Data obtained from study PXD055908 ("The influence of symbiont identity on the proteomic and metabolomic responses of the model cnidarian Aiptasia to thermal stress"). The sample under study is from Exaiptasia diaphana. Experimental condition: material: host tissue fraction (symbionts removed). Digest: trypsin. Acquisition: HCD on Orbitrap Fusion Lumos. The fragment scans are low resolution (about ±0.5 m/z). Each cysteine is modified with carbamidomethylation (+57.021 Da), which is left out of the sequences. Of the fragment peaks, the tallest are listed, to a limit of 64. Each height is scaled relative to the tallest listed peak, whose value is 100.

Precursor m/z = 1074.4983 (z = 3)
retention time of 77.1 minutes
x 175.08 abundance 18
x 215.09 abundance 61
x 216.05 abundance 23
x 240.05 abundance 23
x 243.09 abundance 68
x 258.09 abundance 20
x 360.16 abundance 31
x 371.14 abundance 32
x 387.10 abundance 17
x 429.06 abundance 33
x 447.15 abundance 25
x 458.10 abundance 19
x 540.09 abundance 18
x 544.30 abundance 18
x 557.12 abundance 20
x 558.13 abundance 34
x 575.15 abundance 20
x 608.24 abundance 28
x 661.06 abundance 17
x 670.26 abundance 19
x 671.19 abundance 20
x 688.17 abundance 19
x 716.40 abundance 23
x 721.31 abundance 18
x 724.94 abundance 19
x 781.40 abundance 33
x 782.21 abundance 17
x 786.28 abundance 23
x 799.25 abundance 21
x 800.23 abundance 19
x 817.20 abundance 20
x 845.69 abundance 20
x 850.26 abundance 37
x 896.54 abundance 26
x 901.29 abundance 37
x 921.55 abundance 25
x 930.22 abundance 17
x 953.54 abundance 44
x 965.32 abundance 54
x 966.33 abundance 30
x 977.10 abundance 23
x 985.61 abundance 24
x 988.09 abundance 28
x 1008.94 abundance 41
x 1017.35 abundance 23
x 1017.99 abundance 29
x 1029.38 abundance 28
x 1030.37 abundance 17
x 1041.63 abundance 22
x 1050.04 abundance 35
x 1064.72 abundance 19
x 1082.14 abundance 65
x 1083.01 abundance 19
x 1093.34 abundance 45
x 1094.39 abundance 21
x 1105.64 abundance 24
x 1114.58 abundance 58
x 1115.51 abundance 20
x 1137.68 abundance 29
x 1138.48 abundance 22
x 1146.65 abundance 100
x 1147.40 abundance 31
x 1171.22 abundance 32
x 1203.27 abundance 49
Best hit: LEQSDDEIEEQNTEIQNLKDELTM(ox)GQR
Conf.: 99%
Close rivals: none in contention
Mods: oxidation on M24; Chemical formula: C130H213N37O56S; Explained intensity: 53%; Precursor neutral mass: 3220.473 Da
Fragment matches:
175.08,y1
215.09,a2
243.09,b2
360.16,y3
371.14,b3
458.10,b4
608.24,y5
670.26,b6-H2O
671.19,b6-NH3
688.17,b6
721.31,y6
724.94,y12²⁺
781.40,y13²⁺
799.25,b7-H2O
817.20,b7
845.69,y21³⁺ or y14²⁺
850.26,y7
896.54,y15²⁺
930.22,b8
953.54,y16²⁺
965.32,y8
966.33,y8 13C
1017.99,y17²⁺
1082.14,y18²⁺
1093.34,y9
1094.39,y9 13C
1137.68,y19-H2O²⁺
1146.65,y19²⁺
1203.27,y20²⁺